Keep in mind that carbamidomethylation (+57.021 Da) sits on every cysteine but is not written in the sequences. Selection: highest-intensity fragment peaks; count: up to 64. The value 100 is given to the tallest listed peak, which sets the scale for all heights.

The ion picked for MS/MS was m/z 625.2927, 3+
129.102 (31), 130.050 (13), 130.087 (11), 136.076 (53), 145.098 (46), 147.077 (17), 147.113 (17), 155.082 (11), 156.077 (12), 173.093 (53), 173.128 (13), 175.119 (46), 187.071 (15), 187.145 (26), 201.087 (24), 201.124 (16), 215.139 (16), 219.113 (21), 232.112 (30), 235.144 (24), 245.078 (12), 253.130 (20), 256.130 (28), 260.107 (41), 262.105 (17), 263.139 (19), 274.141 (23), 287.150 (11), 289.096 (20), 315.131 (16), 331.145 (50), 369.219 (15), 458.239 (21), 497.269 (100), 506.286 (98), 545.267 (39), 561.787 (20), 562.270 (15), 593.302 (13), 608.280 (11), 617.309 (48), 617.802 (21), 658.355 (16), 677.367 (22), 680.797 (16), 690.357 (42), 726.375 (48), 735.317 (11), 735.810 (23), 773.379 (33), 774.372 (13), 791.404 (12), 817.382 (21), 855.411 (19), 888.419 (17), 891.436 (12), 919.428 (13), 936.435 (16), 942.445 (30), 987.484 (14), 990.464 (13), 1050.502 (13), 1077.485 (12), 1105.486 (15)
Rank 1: TATLQCQESEGYPRPH 99%
Chemical formula: C78H120N24O28S
Cleavages seen: 8 of 15
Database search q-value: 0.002
Source protein: Junctional adhesion molecule C (Jam3, Q9D8B7)
Position in protein: 155-170
Peak labels: b5-H2O (497.269), y4 (506.286), imm(Y) (136.076), b2 (173.093), y6 (726.375), a2 (145.098), y8 (942.445), b3-H2O (256.130), y12-NH3²⁺ (735.810), b3 (274.141), y2 (253.130), y7 (855.411), y1 (156.077), y12-H2O²⁺ (735.317), b2-H2O (155.082)

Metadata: The biological source of the sample is Mus musculus. Sample details: material: brain tryptic digest; dose: 100 ng peptide injected. The peptides come from proteins digested with trypsin. Instrument: Q Exactive, HCD.